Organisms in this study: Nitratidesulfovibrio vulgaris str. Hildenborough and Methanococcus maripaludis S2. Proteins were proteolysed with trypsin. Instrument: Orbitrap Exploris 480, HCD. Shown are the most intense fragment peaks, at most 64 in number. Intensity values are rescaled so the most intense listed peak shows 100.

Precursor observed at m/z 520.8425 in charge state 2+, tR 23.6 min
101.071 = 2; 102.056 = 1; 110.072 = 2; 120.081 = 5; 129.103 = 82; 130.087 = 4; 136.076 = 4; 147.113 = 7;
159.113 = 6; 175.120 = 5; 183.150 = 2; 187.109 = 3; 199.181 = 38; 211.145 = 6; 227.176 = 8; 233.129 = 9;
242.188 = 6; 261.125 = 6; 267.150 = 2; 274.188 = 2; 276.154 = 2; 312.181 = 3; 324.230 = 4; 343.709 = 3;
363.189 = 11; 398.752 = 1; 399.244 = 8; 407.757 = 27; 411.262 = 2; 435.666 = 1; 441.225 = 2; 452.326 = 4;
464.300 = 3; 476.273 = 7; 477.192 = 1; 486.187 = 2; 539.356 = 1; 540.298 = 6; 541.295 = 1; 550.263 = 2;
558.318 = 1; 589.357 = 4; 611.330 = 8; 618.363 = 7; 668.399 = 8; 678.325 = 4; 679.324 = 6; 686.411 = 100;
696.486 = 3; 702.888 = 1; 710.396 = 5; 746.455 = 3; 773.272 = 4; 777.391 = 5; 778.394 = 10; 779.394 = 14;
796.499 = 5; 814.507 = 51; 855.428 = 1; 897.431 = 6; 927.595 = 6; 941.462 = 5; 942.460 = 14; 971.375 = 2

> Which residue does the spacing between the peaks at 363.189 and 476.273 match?
That is a gap of 113.084, so it matches leucine or isoleucine (L/I) (residue mass 113.084).

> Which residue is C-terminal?
Lysine [K].

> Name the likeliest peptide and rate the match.
LIKPLISEK 0.99

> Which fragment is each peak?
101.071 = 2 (none); 102.056 = 1 (Imm-E); 110.072 = 2 (none); 120.081 = 5 (none); 129.103 = 82 (y1-H2O+); 130.087 = 4 (y1-NH3+); 136.076 = 4 (none); 147.113 = 7 (y1+);
159.113 = 6 (none); 175.120 = 5 (none); 183.150 = 2 (int(PL-CO)); 187.109 = 3 (none); 199.181 = 38 (a2+); 211.145 = 6 (int(PL)); 227.176 = 8 (b2+); 233.129 = 9 (none);
242.188 = 6 (int(IK)); 261.125 = 6 (none); 267.150 = 2 (none); 274.188 = 2 (none); 276.154 = 2 (y2+); 312.181 = 3 (none); 324.230 = 4 (int(PLI)); 343.709 = 3 (y6++);
363.189 = 11 (y3+); 398.752 = 1 (y7-H2O++); 399.244 = 8 (y7-NH3++); 407.757 = 27 (y7++); 411.262 = 2 (int(PLIS)); 435.666 = 1 (none); 441.225 = 2 (none); 452.326 = 4 (b4+);
464.300 = 3 (y8++); 476.273 = 7 (y4+); 477.192 = 1 (none); 486.187 = 2 (none); 539.356 = 1 (none); 540.298 = 6 (none); 541.295 = 1 (none); 550.263 = 2 (none);
558.318 = 1 (none); 589.357 = 4 (y5+); 611.330 = 8 (none); 618.363 = 7 (none); 668.399 = 8 (y6-H2O+); 678.325 = 4 (none); 679.324 = 6 (none); 686.411 = 100 (y6+);
696.486 = 3 (none); 702.888 = 1 (none); 710.396 = 5 (none); 746.455 = 3 (none); 773.272 = 4 (none); 777.391 = 5 (none); 778.394 = 10 (none); 779.394 = 14 (none);
796.499 = 5 (y7-H2O+); 814.507 = 51 (y7+); 855.428 = 1 (none); 897.431 = 6 (none); 927.595 = 6 (y8+); 941.462 = 5 (none); 942.460 = 14 (none); 971.375 = 2 (none)

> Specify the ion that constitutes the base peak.
Ion y6+ is the peak at m/z 686.411: the last 6 residues (PLISEK), charge 1+.

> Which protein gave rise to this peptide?
Large ribosomal subunit protein uL23 (rplW, Q72CH8, Nitratidesulfovibrio vulgaris), residues 7 to 15.

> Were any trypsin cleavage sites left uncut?
There are none.